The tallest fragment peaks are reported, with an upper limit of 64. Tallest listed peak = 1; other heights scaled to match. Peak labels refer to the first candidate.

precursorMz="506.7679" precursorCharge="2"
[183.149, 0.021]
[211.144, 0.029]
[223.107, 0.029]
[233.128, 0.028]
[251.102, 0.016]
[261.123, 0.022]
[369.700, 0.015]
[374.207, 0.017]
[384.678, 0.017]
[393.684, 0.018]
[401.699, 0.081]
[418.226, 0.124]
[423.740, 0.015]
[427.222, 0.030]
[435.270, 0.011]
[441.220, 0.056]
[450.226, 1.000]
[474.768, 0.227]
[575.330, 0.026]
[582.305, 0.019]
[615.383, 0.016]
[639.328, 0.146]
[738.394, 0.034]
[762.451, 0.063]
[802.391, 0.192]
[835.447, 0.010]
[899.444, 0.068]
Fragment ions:
mz,ion
435.27,y3
582.31,y4
639.33,y5
802.39,y6
401.70,y6^2
899.44,y7
450.23,y7^2
211.14,b2
374.21,b3
441.22,b7^2
575.33,y5-CH4SO
738.39,y6-CH4SO
369.70,y6-CH4SO^2
835.45,y7-CH4SO
418.23,y7-CH4SO^2
183.15,a2
474.77,parent-CH4SO^2
233.13,internal PY-CO
261.12,internal PY
Peptide call: IPYGM[Oxidation]RFI (prob. 99%)
Chemical formula: C48H73N11O11S
Bonds covered: 6 of 7
Source protein: Ras GTPase-activating-like protein IQGAP1 (IQGAP1, P46940)
Location: 1156-1163
Neutral mass: 1011.521 Da

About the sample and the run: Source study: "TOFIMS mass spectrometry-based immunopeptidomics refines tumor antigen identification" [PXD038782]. The sample originates from Homo sapiens. The sample: extract: HLA ligand immunoaffinity purification; method: Orbitrap Fusion Lumos DDA. These are peptides measured without any protease digest. Tandem mass spectra were obtained by CID.